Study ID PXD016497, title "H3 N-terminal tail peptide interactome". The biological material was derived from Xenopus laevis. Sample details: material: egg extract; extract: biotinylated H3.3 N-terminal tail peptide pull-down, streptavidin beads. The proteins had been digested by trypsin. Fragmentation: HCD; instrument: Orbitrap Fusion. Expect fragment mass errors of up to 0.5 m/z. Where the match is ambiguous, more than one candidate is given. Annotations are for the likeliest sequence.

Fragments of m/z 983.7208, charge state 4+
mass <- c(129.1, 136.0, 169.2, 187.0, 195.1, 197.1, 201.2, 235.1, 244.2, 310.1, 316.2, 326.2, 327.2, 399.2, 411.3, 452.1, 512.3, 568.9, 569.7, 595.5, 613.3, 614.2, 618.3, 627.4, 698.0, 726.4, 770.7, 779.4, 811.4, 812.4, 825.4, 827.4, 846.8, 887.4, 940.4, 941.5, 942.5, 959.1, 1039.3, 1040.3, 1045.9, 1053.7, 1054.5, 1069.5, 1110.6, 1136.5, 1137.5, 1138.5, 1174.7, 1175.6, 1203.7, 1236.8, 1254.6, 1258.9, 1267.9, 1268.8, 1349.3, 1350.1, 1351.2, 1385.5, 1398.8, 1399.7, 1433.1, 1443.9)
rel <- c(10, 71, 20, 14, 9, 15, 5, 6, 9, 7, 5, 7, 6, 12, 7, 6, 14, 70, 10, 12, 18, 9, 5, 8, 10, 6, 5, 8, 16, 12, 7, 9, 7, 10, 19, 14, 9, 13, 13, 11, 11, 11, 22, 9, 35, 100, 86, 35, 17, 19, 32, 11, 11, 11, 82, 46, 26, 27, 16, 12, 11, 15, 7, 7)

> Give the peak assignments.
310.1 = y2 +YK; 411.3 = y3 +T; 811.4 = y7; 940.4 = y8 +E; 1136.5 = y10 +PV; 568.9 = y10 2+; 618.3 = y11 2+ +V; 1433.1 = y25 2+; 195.1 = b2 +GH; 399.2 = b4 +GF; 512.3 = b5 +I; 613.3 = b6 +T; 827.4 = b16 2+; 1053.7 = b20 2+; 1174.7 = b22 2+ +IE; 1267.9 = b24 2+ +GE; 1349.3 = b25 2+ +Y; 1398.8 = b26 2+ +V; 129.1 = y1-H2O; 235.1 = b3-NH3; 1258.9 = b24-H2O 2+; 136.0 = imm. Y; 614.2 = b6 isotope; 941.5 = y8 isotope; 1137.5 = y10 isotope

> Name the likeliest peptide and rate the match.
1) GHGFITPEDGGPDIFLHISDIEGEYVPVEGDEVTYK | 0.99

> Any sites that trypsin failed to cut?
Zero missed sites.

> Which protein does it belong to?
calcium regulated Heat Stable protein 1 S homeolog isoform X1 (carhsp1.S, A0A1L8EQ60), residues 81 to 116.